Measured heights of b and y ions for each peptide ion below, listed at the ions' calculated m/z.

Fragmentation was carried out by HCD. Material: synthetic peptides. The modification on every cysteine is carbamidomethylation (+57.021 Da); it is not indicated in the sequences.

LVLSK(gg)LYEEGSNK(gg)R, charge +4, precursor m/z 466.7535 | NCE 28
175.119	16	y1
213.160	100	b2
266.154	6	y3(2+)
309.670	13	y4(2+)
326.244	6	b3
338.180	23	y5(2+)
366.172	7	y8(3+)
402.702	12	y6(2+)
417.257	20	y2
513.590	26	y11(3+)
531.300	33	y3
548.755	29	y8(2+)
551.285	33	y12(3+)
584.308	7	y13(3+)
605.297	16	y9(2+)
618.332	41	y4
655.414	9	b5
675.353	89	y5
726.365	25	y10(2+)
768.498	5	b6
769.882	64	y11(2+)
804.396	58	y6
826.424	7	y12(2+)
933.438	24	y7
1096.502	12	y8
1209.586	8	y9

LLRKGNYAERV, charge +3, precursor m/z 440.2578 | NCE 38
118.086	2	y1
227.175	4	b2
274.187	24	y2
284.700	5	b5(2+)
341.722	4	b6(2+)
383.277	9	b3
403.230	42	y3
423.253	2	b7(2+)
468.749	4	y8(2+)
474.267	100	y4
511.371	6	b4
546.799	15	y9(2+)
568.393	21	b5
603.341	55	y10(2+)
637.330	31	y5
682.436	26	b6
751.373	6	y6
808.395	14	y7
845.499	1	b7
936.490	9	y8

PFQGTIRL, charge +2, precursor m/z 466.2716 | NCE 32
132.102	17	y1
245.128	26	b2
288.203	6	y2
373.187	6	b3
400.724	3	b7(2+)
401.287	3	y3
502.335	5	y4
559.356	59	y5
687.415	100	y6
800.441	11	b7
834.483	76	y7

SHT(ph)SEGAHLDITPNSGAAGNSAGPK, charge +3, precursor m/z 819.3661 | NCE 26
147.113	4	y1
225.098	20	b2
244.166	8	y2
301.187	4	y3
406.112	5	b3
444.156	10	b8(2+)
500.698	9	b9(2+)
558.211	37	b10(2+)
564.276	100	y13(2+)
614.753	30	b11(2+)
630.321	17	y7
665.277	48	b12(2+)
701.358	21	y8
770.825	16	b14(2+)
772.395	13	y9
814.341	14	b15(2+)
829.416	27	y10
878.370	7	b17(2+)
887.304	7	b8
913.889	8	b18(2+)
916.448	24	y11
1000.388	5	b9
1025.993	7	y22(2+)
1030.491	12	y12
1127.544	78	y13
1228.592	19	y14
1329.547	16	b12
1341.676	6	y15

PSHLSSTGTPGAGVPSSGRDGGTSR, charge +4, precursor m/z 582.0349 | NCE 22
359.508	4	y11(3+)
434.712	8	b9(2+)
435.216	4	y14(3+)
483.238	1	b10(2+)
486.575	100	y16(3+)
511.749	3	b11(2+)
520.257	2	y17(3+)
538.758	41	y11(2+)
539.264	20	y18(3+)
547.267	4	b12(2+)
575.778	5	b13(2+)
588.292	2	y12(2+)
616.803	19	y13(2+)
625.312	6	b14(2+)
652.321	6	y14(2+)
680.832	11	y15(2+)
729.358	32	y16(2+)
767.368	3	b8
868.416	23	b9

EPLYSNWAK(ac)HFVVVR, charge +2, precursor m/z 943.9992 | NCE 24
175.119	59	y1
274.187	17	y2
340.187	16	b3
373.256	70	y3
472.324	35	y4
503.250	17	b4
590.282	13	b5
619.393	55	y5
649.362	15	y10(2+)
692.878	41	y11(2+)
756.452	100	y6
774.410	52	y12(2+)
830.952	36	y13(2+)
879.478	89	y14(2+)
961.441	14	b8
997.594	81	y8
1131.547	11	b9
1183.673	40	y9
1268.606	13	b10
1297.716	40	y10
1384.748	88	y11
1547.812	20	y12

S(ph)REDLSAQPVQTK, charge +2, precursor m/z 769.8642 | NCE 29
147.113	16	y1
248.160	33	y2
324.107	3	b2
376.219	30	y3
475.287	4	y4
568.176	8	b4
572.340	100	y5
681.260	5	b5
686.365	30	y12(2+)
700.399	4	y6
771.436	8	y7
858.468	11	y8
967.388	53	b8
971.552	23	y9
1086.579	6	y10
1163.509	16	b10
1215.622	5	y11
1291.568	12	b11
1392.615	4	b12

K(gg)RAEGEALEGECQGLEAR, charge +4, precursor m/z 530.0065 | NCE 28
175.119	5	y1
244.645	2	y4(2+)
246.156	18	y2
273.156	1	y5(2+)
328.677	3	b5(2+)
337.185	3	y6(2+)
366.856	1	b9(3+)
375.199	32	y3
385.863	2	b10(3+)
393.199	6	b6(2+)
417.200	16	y7(2+)
428.717	29	b7(2+)
428.877	2	b11(3+)
482.221	2	b12(3+)
485.259	31	b8(2+)
488.283	18	y4
545.304	100	y5
549.781	39	b9(2+)
574.754	2	y10(2+)
578.291	37	b10(2+)
599.326	4	b4
631.296	1	y11(2+)
642.813	32	b11(2+)
656.347	18	b5
673.363	38	y6
722.828	8	b12(2+)
731.336	1	y13(2+)
785.390	12	b6
786.857	1	b13(2+)
815.368	10	b14(2+)
833.393	18	y7
856.427	31	b7
962.436	1	y8
969.511	15	b8
1019.457	3	y9
1098.554	5	b9
1155.575	3	b10
1284.618	2	b11

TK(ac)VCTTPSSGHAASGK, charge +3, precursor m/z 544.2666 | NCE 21
272.160	47	b2
285.653	2	y6(2+)
291.166	2	y3
367.181	1	b6(2+)
371.229	18	b3
449.723	39	y10(2+)
500.246	5	y11(2+)
531.260	3	b4
550.770	10	y12(2+)
570.299	2	y6
627.321	3	y7
630.786	49	y13(2+)
632.307	2	b5
680.320	100	y14(2+)
714.353	3	y8
733.355	6	b6
765.372	3	y15(2+)
801.385	3	y9
898.438	23	y10
999.485	2	y11
1100.533	3	y12

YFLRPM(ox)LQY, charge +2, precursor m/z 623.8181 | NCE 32
182.081	68	y1
290.666	2	b4(2+)
310.140	15	y2
311.139	81	b2
339.192	5	b5(2+)
412.710	51	b6(2+)
424.223	6	b3
469.252	26	b7(2+)
533.281	27	b8(2+)
580.324	81	b4
667.312	14	y5
677.377	4	b5
823.413	24	y6
824.412	81	b6
936.497	80	y7
937.496	100	b7
1065.555	44	b8
1083.566	23	y8

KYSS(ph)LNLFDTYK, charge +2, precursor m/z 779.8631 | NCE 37
147.113	100	y1
292.166	43	b2
310.176	77	y2
379.198	17	b3
411.224	87	y3
526.251	63	y4
673.319	63	y5
773.323	13	b6
786.403	30	y6
886.407	10	b7
900.446	37	y7
1013.530	13	y8